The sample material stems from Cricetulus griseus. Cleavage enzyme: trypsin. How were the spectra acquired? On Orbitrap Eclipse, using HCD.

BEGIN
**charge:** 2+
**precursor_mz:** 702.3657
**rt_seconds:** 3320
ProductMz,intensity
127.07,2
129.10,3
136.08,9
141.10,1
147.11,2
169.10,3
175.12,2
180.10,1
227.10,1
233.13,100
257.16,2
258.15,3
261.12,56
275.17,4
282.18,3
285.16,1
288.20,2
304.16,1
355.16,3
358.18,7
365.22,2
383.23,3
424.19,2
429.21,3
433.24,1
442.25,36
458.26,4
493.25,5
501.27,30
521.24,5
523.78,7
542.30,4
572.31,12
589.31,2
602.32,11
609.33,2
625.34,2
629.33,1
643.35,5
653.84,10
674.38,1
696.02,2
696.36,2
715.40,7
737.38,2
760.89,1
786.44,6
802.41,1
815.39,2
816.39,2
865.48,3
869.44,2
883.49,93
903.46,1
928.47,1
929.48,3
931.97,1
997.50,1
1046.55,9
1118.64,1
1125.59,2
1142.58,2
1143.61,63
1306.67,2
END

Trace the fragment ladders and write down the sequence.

Since the precursor at m/z 702.3657 has charge 2+, its neutral mass is 1402.717 Da.

y series, C-terminal residue first, counted from water plus a proton (19.018):
y1 147.11: +128.09 = K
y2 275.17: +128.06 = Q
y4 501.27: +226.10 = a gap that fits E + P (order open)
y5 602.32: +101.05 = T
y6 715.40: +113.08 = L/I
y7 786.44: +71.04 = A
y8 883.49: +97.05 = P
y9 1046.55: +163.06 = Y
y10 1143.61: +97.06 = P
y11 1306.67: +163.06 = Y
Remaining mass between the last y ion and MH+: 97.05 = P

Reading from the N-terminal end, the b series starts at a proton (1.007):
b2 261.12: +260.11 = a gap that fits L/I + M(+15.99), or P + Y (order open)
b3 358.18: +97.06 = P
b4 521.24: +163.06 = Y
b 802.41: +281.17 = a stretch that the mass alone does not identify
b 903.46: +101.05 = T

What the steps support is PYPYPALT{226.10}QK; they leave the rest open. L = Leu or Ile.

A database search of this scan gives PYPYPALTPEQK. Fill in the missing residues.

The gap of 226.10 is PE, calculated 226.095.
Whole peptide: calculated 1402.713 Da, measured 1402.717.

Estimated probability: 99%
Peak assignments:
- 147.11: y1
- 275.17: y2
- 501.27: y4
- 602.32: y5
- 715.40: y6
- 786.44: y7
- 883.49: y8
- 442.25: y8^2
- 1046.55: y9
- 523.78: y9^2
- 1143.61: y10
- 572.31: y10^2
- 1306.67: y11
- 653.84: y11^2
- 261.12: b2
- 358.18: b3
- 521.24: b4
- 802.41: b7
- 903.46: b8
- 129.10: y1-18
- 257.16: y2-18
- 258.15: y2-17
- 865.48: y8-18
- 433.24: y8-18^2
- 1125.59: y10-18
- 233.13: a2
- 493.25: a4
- 141.10: int PA-28
- 169.10: int PA
- 227.10: int PE
- 282.18: int PAL
- 355.16: int PEQ
- 383.23: int PALT
- 424.19: int YPY
- 429.21: int PYPA
- 542.30: int PYPAL
- 609.33: int PALTPE
- 643.35: int PYPALT
- 136.08: Imm-Y